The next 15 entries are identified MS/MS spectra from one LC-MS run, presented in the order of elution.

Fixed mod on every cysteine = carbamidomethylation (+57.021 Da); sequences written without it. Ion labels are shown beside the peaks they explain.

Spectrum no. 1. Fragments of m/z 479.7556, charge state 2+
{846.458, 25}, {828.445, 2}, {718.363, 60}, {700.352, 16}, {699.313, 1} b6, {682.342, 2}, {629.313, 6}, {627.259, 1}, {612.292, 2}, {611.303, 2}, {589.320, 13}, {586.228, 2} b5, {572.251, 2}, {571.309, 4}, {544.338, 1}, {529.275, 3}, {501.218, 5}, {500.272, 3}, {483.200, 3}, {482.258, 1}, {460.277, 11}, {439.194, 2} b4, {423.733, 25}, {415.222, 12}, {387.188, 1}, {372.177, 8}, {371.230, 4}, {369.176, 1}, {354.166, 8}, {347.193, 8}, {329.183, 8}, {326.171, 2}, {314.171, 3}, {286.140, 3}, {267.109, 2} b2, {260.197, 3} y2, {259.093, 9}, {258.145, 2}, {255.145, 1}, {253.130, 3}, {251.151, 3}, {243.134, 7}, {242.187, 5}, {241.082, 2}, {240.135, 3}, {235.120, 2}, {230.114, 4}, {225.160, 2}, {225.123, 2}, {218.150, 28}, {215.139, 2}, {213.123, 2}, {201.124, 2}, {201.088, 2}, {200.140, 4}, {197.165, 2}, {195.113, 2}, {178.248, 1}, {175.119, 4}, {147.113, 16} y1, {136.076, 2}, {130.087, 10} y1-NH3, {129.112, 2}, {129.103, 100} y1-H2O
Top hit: HETAM[Oxidation]LIK - highly likely
Backbone bonds with an ion: 5 of 7
Stretches of unproven order: H1-E2, T3-A4
Looks chimeric with: IKEELEAK/2 at m/z 480.28, with 218.150 y2, 242.187 b2, 347.193 y3, 371.230 b3, 460.277 y4, 500.272 b4, 589.320 y5, 718.363 y6, 846.458 y7

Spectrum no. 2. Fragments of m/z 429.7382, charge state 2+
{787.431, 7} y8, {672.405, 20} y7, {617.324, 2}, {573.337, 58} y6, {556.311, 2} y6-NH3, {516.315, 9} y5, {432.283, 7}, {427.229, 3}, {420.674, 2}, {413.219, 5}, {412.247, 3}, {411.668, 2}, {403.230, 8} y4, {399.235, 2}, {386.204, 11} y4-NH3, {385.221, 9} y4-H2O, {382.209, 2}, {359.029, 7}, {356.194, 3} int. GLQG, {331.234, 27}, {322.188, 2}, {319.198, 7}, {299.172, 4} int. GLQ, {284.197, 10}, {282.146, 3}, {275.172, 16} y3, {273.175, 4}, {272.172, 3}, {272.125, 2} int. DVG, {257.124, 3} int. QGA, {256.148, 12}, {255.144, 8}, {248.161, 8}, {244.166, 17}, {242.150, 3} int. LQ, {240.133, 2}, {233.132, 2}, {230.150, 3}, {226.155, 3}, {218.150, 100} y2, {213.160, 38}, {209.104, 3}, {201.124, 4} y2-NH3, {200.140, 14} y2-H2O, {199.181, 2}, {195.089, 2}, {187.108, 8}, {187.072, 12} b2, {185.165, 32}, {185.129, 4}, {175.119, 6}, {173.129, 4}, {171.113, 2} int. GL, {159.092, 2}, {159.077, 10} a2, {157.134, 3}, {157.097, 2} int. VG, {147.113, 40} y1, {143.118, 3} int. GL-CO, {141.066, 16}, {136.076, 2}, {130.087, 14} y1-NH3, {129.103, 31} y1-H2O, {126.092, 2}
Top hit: ADVGLQGAK - almost certain
Backbone bonds with an ion: 8 of 8
Stretches of unproven order: none

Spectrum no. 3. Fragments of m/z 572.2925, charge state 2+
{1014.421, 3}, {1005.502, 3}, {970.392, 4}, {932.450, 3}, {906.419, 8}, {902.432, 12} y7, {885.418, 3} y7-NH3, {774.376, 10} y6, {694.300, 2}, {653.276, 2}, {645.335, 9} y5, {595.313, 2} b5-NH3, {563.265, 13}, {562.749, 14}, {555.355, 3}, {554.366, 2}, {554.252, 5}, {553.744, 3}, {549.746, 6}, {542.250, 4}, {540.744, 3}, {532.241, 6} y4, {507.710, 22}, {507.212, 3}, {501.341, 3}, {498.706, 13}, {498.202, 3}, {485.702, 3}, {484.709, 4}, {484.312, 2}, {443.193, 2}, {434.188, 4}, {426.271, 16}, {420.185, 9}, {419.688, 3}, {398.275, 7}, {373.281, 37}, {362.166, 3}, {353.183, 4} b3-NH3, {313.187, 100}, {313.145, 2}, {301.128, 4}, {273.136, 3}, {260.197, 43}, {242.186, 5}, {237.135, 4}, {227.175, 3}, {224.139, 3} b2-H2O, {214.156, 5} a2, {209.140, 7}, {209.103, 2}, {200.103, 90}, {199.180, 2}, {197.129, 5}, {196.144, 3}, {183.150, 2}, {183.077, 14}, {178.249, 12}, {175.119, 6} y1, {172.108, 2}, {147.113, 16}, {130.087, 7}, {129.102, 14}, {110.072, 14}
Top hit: QLQELNNER - highly likely
Backbone bonds with an ion: 5 of 8
Stretches of unproven order: Q1-L2, N6-E8

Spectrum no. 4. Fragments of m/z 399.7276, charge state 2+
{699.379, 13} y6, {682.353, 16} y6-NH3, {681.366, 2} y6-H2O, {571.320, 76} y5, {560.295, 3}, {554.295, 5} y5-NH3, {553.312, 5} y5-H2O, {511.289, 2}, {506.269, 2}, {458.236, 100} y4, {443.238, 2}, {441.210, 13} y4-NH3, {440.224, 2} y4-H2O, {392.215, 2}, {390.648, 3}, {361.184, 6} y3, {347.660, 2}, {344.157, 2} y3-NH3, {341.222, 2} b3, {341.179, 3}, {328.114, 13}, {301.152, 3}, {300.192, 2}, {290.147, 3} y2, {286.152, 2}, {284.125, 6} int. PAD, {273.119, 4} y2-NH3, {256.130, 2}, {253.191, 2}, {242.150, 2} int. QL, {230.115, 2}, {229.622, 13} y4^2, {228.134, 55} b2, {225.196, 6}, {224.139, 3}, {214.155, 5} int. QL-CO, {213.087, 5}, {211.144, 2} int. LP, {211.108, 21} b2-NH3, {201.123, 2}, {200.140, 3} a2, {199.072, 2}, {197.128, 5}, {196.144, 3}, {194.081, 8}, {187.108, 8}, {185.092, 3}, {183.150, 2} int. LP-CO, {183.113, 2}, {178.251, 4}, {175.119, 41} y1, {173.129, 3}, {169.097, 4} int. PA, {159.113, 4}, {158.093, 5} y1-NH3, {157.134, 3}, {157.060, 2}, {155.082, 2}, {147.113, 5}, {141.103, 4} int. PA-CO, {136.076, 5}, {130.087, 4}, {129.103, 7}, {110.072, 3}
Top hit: VQLPADR - almost certain
Backbone bonds with an ion: 6 of 6
Stretches of unproven order: none

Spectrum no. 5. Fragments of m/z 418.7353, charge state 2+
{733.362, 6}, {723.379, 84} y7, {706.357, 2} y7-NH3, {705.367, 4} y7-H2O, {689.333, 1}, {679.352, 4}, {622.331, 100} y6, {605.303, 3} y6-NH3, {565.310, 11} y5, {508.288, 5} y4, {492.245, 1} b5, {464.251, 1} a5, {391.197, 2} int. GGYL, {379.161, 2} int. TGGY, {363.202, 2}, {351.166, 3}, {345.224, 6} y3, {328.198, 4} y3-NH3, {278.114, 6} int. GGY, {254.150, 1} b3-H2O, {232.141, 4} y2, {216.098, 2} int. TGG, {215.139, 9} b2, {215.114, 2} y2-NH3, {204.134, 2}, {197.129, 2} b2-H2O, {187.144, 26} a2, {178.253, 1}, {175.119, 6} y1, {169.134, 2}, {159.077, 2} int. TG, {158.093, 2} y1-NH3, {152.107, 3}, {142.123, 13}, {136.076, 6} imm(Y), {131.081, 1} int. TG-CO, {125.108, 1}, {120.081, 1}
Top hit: ITGGYLGR - almost certain
Backbone bonds with an ion: 7 of 7
Stretches of unproven order: none

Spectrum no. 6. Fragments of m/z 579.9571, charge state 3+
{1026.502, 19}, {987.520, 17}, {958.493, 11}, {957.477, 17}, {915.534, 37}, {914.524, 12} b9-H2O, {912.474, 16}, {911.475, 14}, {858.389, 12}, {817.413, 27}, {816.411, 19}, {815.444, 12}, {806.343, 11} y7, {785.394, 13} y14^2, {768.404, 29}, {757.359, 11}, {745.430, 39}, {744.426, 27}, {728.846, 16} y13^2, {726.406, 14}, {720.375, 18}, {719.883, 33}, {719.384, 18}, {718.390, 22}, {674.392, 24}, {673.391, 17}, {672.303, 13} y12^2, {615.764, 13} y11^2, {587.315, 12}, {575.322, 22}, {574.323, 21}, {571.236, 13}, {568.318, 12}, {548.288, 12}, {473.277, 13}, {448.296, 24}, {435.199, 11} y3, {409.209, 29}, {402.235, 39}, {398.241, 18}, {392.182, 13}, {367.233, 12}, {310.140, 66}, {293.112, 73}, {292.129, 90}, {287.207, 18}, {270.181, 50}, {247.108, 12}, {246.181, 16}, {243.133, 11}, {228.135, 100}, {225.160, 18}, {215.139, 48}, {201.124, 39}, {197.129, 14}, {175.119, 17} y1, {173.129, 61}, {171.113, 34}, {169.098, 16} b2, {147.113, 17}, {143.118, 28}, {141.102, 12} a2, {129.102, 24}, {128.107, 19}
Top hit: APLLLTADHGNAEEMR - highly likely
Backbone bonds with an ion: 7 of 15
Stretches of unproven order: A1-P2, T6-H9, G10-E13, E14-M15
Looks chimeric with: EIGLAVTAPTGK/2 at m/z 578.83, with 147.113 y1, 243.133 b2, 402.235 y4, 574.323 y6, 673.391 y7, 744.426 y8

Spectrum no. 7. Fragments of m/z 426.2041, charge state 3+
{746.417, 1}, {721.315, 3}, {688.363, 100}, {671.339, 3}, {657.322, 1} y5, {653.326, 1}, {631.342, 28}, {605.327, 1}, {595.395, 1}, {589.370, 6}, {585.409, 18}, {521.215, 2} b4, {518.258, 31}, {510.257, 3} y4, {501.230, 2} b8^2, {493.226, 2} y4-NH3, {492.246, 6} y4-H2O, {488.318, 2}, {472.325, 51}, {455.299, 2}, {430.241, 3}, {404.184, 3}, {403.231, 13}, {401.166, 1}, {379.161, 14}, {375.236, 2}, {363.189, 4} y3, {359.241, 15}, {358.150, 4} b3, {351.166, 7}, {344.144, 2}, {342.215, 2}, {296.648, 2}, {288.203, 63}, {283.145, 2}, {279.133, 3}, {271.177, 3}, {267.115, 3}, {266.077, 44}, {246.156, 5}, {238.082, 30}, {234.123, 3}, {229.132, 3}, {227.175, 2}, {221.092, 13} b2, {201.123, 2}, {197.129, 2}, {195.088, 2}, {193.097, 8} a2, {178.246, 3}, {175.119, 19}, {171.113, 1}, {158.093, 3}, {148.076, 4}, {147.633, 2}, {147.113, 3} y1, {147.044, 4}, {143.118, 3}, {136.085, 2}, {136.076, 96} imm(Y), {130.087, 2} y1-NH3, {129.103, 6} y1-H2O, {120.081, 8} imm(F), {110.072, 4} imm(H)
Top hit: YGHYVFFSEK - almost certain
Backbone bonds with an ion: 8 of 9
Stretches of unproven order: Y1-G2
Looks chimeric with: YGIDDLR/2 at m/z 426.22, with 175.119 y1, 288.203 y2, 403.231 y3, 518.258 y4, 631.342 y5, 688.363 y6

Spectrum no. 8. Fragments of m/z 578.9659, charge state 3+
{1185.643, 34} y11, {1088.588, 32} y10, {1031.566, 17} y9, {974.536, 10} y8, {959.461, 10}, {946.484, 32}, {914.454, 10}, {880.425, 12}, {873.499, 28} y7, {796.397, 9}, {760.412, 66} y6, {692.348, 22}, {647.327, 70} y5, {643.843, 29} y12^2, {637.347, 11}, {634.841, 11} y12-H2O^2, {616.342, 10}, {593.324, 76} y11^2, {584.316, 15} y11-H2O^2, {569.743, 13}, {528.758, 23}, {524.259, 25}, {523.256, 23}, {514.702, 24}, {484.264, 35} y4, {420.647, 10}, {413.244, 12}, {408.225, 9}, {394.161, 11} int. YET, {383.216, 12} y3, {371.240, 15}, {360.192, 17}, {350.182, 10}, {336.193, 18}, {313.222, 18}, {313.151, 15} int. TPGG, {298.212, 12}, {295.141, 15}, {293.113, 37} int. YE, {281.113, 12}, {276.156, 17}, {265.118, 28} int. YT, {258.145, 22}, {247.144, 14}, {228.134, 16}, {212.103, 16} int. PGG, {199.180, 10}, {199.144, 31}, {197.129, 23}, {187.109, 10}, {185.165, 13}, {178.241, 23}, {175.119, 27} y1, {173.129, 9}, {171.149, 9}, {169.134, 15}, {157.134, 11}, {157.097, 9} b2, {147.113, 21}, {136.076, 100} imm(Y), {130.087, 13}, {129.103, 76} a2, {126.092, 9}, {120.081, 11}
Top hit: GVYETPGGTILYTAHR - almost certain
Backbone bonds with an ion: 12 of 15
Stretches of unproven order: G1-V2, Y3-E4, A14-H15

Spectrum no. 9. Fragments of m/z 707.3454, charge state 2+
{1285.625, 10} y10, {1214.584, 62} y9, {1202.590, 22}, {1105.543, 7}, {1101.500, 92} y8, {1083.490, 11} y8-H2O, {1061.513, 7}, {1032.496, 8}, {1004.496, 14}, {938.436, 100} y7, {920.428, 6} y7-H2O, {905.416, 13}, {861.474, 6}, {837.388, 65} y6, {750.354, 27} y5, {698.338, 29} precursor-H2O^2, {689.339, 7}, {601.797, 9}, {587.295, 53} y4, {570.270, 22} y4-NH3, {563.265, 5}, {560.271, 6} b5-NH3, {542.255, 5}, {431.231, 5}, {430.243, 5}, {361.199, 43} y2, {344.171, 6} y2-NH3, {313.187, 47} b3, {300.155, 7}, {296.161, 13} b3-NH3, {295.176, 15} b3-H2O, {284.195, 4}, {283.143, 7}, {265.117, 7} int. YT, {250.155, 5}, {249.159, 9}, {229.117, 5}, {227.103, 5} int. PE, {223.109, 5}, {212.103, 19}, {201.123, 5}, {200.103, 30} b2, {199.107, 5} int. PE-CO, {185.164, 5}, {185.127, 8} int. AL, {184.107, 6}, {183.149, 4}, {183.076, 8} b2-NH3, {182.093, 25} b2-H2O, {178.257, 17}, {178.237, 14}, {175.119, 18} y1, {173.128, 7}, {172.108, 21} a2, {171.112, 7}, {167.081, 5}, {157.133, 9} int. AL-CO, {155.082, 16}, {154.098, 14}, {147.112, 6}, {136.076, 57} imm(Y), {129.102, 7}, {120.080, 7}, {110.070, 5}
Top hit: QALYTSYPEWR - almost certain
Backbone bonds with an ion: 9 of 10
Stretches of unproven order: P8-E9

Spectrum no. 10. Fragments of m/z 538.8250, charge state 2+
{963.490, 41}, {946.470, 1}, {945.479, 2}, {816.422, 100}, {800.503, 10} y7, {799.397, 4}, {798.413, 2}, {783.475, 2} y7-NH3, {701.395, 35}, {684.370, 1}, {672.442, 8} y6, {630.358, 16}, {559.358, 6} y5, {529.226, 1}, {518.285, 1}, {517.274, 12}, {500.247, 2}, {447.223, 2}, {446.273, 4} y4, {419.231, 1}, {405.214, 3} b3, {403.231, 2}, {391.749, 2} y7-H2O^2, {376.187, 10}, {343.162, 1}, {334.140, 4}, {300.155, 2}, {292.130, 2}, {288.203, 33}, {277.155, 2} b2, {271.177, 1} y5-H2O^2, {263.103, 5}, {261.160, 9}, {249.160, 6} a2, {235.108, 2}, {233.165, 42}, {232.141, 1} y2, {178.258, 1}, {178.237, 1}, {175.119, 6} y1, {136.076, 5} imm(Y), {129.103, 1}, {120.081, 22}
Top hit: IYQLLTLGR - highly likely
Backbone bonds with an ion: 6 of 8
Stretches of unproven order: I1-Y2, T6-L7
Looks chimeric with: IFDALNDLR/2 at m/z 538.79, with 261.160 b2, 288.203 y2, 376.187 b3, 403.231 y3, 447.223 b4, 517.274 y4, 630.358 y5, 701.395 y6, 816.422 y7, 963.490 y8

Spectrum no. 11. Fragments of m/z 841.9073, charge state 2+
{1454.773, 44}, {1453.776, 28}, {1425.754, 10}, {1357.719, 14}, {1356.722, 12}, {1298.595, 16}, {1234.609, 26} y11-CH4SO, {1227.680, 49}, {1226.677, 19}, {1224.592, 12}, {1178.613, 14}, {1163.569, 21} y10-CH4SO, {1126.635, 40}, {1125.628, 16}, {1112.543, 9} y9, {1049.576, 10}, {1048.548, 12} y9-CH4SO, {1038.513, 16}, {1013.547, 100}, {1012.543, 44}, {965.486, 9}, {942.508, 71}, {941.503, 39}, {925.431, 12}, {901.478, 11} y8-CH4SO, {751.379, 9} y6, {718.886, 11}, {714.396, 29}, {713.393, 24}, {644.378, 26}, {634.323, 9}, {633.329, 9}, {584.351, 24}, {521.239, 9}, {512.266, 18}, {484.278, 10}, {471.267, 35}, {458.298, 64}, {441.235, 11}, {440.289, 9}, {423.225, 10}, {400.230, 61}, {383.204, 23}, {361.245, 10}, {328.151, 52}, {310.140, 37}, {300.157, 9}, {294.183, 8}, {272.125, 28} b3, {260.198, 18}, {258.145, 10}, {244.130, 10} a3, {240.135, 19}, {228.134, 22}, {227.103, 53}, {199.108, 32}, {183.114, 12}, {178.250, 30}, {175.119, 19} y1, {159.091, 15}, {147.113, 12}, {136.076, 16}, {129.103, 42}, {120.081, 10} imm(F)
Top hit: DGVIADFDVTQSM[Oxidation]LR - highly likely
Backbone bonds with an ion: 4 of 14
Stretches of unproven order: D1-V3, I4-D6, F7-V9, T10-L14
Looks chimeric with: LNPETLAVEELAPQR/2 at m/z 840.45, with 228.134 b2, 400.230 y3, 471.267 y4, 584.351 y5, 713.393 y6, 941.503 y8, 1012.543 y9, 1125.628 y10, 1226.677 y11

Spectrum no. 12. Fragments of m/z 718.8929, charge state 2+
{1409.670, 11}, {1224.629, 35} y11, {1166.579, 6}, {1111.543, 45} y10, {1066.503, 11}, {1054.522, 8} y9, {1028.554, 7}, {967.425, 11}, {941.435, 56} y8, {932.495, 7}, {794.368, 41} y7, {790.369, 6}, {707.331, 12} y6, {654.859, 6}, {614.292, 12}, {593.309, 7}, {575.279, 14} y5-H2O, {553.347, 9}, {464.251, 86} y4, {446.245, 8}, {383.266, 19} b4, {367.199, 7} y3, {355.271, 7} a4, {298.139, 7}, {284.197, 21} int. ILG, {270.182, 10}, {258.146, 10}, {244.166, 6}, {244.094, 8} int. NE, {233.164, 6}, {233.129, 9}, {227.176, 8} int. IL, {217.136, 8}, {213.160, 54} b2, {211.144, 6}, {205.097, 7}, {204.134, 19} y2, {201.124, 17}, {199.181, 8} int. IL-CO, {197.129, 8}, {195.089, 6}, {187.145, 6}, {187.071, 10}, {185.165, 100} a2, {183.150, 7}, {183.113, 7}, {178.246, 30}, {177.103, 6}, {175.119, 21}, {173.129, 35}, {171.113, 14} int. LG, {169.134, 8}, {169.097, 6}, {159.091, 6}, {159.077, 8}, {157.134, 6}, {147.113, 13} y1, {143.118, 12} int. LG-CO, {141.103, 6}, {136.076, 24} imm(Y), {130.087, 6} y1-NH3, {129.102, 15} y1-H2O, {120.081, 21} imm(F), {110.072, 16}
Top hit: VILGLFSNEPYGK - almost certain
Backbone bonds with an ion: 10 of 12
Stretches of unproven order: V1-I2, N8-E9

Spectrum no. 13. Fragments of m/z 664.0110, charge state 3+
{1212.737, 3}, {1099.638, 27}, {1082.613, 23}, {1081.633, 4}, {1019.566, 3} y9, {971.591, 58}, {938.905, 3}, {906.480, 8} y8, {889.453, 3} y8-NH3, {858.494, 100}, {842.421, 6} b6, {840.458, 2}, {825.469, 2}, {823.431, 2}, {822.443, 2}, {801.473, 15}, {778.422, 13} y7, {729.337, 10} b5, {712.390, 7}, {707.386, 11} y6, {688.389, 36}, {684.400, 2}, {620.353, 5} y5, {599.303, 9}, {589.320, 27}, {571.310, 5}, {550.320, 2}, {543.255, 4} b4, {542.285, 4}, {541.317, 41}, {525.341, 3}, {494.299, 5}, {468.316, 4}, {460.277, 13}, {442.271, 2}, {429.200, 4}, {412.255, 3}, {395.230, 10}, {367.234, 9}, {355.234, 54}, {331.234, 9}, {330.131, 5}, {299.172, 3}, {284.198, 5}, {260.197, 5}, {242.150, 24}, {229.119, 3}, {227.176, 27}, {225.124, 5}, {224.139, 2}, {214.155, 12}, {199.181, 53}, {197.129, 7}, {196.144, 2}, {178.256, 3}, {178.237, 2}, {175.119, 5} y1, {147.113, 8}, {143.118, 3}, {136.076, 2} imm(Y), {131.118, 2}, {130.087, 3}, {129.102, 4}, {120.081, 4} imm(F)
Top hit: HYIEWIELQASGQFLR - highly likely
Backbone bonds with an ion: 9 of 15
Stretches of unproven order: H1-E4, G12-L15
Looks chimeric with: LLQLGLVEEALK/2 at m/z 663.41, with 147.113 y1, 227.176 b2, 260.197 y2, 331.234 y3, 355.234 b3, 460.277 y4, 468.316 b4, 525.341 b5, 589.320 y5, 688.389 y6, 801.473 y7, 858.494 y8, 1099.638 y10

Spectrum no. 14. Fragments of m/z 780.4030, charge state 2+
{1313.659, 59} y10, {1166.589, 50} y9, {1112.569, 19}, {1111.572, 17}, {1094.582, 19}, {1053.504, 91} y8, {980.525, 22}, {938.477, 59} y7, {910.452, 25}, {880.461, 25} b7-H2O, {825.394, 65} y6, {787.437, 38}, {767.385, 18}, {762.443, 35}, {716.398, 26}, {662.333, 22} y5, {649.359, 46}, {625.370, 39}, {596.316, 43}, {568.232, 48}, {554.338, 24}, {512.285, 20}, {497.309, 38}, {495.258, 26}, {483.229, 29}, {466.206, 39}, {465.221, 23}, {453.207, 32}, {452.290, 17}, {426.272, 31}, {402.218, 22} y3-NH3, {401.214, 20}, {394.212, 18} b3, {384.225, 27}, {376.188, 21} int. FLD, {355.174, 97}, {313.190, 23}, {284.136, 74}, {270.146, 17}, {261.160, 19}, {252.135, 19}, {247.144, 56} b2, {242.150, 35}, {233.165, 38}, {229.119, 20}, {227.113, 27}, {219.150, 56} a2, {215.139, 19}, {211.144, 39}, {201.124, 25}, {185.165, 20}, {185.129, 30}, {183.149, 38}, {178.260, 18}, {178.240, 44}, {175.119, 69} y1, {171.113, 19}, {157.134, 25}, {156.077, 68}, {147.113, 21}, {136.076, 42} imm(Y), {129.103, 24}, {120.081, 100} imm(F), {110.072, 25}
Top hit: VFFLDIYNEMLR - almost certain
Backbone bonds with an ion: 7 of 11
Stretches of unproven order: V1-F2, N8-L11

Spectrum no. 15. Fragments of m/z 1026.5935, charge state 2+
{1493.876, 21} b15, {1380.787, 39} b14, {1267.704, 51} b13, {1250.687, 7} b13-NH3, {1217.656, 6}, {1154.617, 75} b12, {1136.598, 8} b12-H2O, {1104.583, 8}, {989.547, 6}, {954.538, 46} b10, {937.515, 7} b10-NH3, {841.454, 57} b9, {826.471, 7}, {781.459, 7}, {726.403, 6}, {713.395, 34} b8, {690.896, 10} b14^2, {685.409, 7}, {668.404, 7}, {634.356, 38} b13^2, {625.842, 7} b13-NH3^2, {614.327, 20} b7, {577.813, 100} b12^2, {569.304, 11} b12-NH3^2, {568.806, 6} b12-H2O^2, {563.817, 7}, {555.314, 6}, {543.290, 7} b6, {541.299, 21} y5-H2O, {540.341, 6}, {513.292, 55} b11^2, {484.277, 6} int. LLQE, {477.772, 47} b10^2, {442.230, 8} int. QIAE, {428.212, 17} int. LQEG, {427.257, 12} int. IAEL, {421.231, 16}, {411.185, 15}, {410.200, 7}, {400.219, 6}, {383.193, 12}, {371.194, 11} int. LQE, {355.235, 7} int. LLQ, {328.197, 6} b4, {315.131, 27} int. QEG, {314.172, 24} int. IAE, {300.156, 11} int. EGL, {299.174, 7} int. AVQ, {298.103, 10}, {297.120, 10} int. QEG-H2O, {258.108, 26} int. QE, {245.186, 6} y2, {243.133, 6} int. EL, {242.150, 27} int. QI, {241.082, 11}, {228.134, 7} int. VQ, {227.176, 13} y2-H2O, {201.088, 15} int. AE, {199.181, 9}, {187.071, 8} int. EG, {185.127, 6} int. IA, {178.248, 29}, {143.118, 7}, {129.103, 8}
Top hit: KGAATNAVQIAELLLQEGLL - almost certain
Backbone bonds with an ion: 12 of 19
Stretches of unproven order: K1-A4, T5-N6, Q16-G18

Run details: Organism of origin: Moorella thermoacetica ATCC 39073. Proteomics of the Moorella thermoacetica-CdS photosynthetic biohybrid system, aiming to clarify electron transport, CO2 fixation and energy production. Proteins extracted with 1% SDS and 8 M urea, sonicated, trypsin digested, C18 spin column cleanup; EASY-nano-LC 1200 coupled to Orbitrap Fusion Lumos, DDA, label-free. Conditions of this sample: strain: ATCC 39073. Proteins were subjected to digestion with trypsin. The measurements used Orbitrap Fusion Lumos as the mass spectrometer and HCD for fragmentation.